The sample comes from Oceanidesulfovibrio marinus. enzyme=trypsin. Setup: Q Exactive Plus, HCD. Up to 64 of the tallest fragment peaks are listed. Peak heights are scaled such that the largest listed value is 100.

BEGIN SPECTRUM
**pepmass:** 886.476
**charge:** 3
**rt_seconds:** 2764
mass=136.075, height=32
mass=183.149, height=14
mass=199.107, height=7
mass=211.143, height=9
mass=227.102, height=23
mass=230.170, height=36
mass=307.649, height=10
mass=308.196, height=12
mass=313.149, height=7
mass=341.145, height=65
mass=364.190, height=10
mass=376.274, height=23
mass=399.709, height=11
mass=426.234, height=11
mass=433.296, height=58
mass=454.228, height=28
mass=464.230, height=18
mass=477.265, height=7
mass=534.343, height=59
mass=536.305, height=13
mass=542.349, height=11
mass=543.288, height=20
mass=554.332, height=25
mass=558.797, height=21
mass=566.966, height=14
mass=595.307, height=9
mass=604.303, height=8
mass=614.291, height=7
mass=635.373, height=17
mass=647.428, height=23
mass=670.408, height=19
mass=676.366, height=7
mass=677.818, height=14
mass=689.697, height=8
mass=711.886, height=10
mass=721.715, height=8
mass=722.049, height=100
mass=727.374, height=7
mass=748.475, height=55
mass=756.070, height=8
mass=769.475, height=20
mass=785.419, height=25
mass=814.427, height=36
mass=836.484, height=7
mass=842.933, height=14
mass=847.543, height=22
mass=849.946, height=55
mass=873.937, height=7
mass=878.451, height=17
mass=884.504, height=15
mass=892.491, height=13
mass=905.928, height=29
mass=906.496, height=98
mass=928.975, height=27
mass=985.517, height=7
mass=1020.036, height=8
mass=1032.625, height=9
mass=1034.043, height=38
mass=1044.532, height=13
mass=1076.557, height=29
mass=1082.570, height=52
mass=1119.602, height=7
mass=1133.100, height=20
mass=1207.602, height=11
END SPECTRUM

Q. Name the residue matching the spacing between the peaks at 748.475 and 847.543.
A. Gap: 99.068 | Match: valine (V) | Residue mass: 99.068

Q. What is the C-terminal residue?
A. The residue is lysine (K).

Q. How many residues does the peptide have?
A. Residue count: 20.

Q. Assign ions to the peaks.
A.
- y1, 376.274
- y2, 433.296
- y3, 534.343
- y4, 647.428
- y5, 748.475
- y6, 847.543
- y8, 1032.625
- b3, 542.349
- b4, 670.408
- b5, 769.475
- b6, 884.504
- b7, 1044.532
- b8, 1207.602
- y14-H2O(2+), 878.451
- immonium Y, 136.075
- cleaved tag, 230.170

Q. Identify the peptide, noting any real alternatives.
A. (+229.16)-QALQVDC(+57.02)YM(+15.99)LSANAVTLTGK(+229.16), firm

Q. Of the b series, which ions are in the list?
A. b3, b4, b5, b6, b7 and b8.

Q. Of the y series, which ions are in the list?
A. y1, y2, y3, y4, y5, y6 and y8.

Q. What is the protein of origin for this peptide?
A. Lactate utilization protein (E8L03_04905, A0ABX6NFD5), residues 97 to 116 (not unique: other genes encoding it, 1).